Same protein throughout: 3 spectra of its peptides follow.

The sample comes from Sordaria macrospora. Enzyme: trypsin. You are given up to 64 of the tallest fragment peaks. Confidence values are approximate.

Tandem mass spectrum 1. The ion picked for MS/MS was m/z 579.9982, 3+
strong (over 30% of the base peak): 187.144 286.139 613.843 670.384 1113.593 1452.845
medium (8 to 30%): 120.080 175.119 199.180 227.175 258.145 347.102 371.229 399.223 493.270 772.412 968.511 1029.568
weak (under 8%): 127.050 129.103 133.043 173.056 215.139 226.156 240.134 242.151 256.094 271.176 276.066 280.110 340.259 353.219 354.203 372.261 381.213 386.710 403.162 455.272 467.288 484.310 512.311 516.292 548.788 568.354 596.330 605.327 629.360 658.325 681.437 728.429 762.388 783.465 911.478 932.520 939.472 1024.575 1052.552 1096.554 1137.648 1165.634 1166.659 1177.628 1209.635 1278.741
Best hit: GDILILQGRPC(+57.02)QVIR
Confidence in the match: 99%
Interpreted peaks: imm C(cam) 133.043, b2 173.056, y1 175.119, int(IL-CO) 199.180, int(IL) 227.175, int(LQ) 242.151, a3 258.145, y2-NH3 271.176, b3 286.139, int(ILI) 340.259, a4 371.229, b4-H2O 381.213, y6 2+ 386.710, b4 399.223, int(LQGR) 455.272, a5 484.310, y8 2+ 493.270, b5 512.311, y9-NH3 2+ 548.788, y10-NH3 2+ 605.327, y10 2+ 613.843, y11 2+ 670.384, y6 772.412, y13 2+ 783.465, y7-NH3 911.478, y8-NH3 968.511, y9 1113.593, y12 1452.845

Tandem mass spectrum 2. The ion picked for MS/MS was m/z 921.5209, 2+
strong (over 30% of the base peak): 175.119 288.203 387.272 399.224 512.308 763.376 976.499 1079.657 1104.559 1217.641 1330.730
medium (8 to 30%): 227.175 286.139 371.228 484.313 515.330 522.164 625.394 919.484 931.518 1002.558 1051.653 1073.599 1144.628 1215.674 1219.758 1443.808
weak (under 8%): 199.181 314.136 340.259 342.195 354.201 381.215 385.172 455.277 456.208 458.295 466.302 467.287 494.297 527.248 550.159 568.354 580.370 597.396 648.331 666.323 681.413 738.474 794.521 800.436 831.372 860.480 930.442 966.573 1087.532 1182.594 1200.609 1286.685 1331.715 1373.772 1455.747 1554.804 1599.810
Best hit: LGDILILQGRPC(+47.98)QVIR
Confidence in the match: 90%
Interpreted peaks: y1 175.119, int(IL-CO) 199.181, int(IL) 227.175, b3 286.139, y2 288.203, int(ILI) 340.259, a4 371.228, b4-H2O 381.215, y3 387.272, b4 399.224, a5 484.313, b5-H2O 494.297, b5 512.308, y4 515.330, a6 597.396, b6 625.394, y5 666.323, b7 738.474, y6 763.376, y7 919.484, y8 976.499, b10 1079.657, y9-NH3 1087.532, y9 1104.559, y10-NH3 1200.609, y10 1217.641, y11 1330.730, y12 1443.808

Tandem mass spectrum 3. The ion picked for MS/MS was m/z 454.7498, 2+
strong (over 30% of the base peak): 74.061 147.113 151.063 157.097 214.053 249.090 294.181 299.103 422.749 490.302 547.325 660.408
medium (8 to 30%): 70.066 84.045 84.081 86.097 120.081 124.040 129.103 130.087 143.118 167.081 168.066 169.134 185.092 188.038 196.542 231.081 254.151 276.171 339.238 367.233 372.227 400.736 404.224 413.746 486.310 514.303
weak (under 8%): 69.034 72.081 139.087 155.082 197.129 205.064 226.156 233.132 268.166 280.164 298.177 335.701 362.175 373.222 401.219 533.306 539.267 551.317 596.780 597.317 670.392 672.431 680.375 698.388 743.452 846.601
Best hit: TM(+15.99)LGPVFK
Confidence in the match: 99%
Interpreted peaks: imm P 70.066, imm V 72.081, a1 74.061, imm K-NH3 84.081, imm L/I 86.097, imm F 120.081, y1-H2O 129.103, y1-NH3 130.087, y1 147.113, int(GP) 155.082, int(PV-CO) 169.134, b2-CH4SO 185.092, int(PV) 197.129, b2-H2O 231.081, b2 249.090, int(GPV) 254.151, int(LGP) 268.166, y2-H2O 276.171, y2 294.181, b3-CH4SO 298.177, b3 362.175, int(LGPV) 367.233, y7-CH4SO 2+ 372.227, int(GPVF) 401.219, y7 2+ 404.224, precursor-CH4SO 2+ 422.749, y4 490.302, y5 547.325, b6-CH4SO 551.317, y6 660.408, b7-CH4SO 698.388

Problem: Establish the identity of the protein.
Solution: Translation elongation factor IF5A C-terminal domain-containing protein (SMACR_01601, A0A8S8ZZ67).

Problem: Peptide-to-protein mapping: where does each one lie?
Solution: LGDILILQGRPCQVIR (42-57), GDILILQGRPCQVIR (43-57), TMLGPVFK (97-104).

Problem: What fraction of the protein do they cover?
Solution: That is 24 of 176 residues, so 14%.